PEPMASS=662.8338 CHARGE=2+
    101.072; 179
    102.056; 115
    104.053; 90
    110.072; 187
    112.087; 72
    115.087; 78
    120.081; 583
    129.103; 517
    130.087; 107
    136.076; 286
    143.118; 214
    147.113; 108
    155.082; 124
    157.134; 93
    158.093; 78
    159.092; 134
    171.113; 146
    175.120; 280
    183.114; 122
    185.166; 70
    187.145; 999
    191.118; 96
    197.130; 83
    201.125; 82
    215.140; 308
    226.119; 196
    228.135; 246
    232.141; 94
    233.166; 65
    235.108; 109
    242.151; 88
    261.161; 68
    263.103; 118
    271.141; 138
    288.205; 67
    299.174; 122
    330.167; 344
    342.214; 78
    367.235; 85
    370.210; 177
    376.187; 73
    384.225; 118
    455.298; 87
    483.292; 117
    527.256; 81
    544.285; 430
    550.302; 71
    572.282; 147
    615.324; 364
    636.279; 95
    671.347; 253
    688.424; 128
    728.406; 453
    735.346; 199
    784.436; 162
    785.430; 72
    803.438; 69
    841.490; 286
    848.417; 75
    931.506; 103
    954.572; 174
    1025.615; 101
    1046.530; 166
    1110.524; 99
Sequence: TLDFLVQEM[+15.9949]GR (near certain, 99%)
Modifications: oxidation on M9
Molecular formula: C57H93N15O19S
Calculated mass: 1323.6493 Da
Precursor mass error: +2.8 ppm
Explained intensity: 41%
Backbone bonds with an ion: 6 of 10
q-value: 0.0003
Protein match: Stress-induced protein (NITMOv2_2080, A0A0K2GD28)
Position in protein: 243-253
Peak assignments: 101.072 -> Imm-Q; 102.056 -> Imm-E; 104.053 -> Imm-M; 112.087 -> Imm-R-NH3; 120.081 -> Imm-F; 158.093 -> y1-NH3; 175.120 -> y1; 187.145 -> a2; 197.130 -> b2-H2O; 215.140 -> b2; 232.141 -> y2; 330.167 -> b3; 376.187 -> internal LDF; 572.282 -> y5-CH4SO; 636.279 -> y5; 671.347 -> y6-CH4SO; 735.346 -> y6; 784.436 -> y7-CH4SO; 931.506 -> y8-CH4SO; 1046.530 -> y9-CH4SO; 1110.524 -> y9

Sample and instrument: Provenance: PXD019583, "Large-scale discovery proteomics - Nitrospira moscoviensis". The origin of the sample is Nitrospira moscoviensis. Conditions of this sample: strain: M-1; genome: NZ_CP011801.1; material: cells; medium: NOB mineral salts medium with nitrite; setting: membrane bioreactor, steady state; extract: membrane protein fraction (DDM solubilised). The protease used was trypsin. MS used: Q Exactive.